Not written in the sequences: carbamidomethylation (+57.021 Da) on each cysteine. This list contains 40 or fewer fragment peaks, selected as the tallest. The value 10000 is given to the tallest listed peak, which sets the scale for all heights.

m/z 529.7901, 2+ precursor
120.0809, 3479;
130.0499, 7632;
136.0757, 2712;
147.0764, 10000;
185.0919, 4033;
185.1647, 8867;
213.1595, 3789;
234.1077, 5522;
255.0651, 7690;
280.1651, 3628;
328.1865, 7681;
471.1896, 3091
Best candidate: VLDLPSLSSQ, probability 0.80
Labelled peaks: 130.0499 [y1-NH3], 147.0764 [y1], 185.0919 [internal PS], 185.1647 [a2], 213.1595 [b2], 234.1077 [y2], 328.1865 [b3]

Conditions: organism=Rattus norvegicus. Conditions of this sample: method: nanoLC-MS/MS, data-dependent acquisition, label-free. Digestion of the proteins employed trypsin.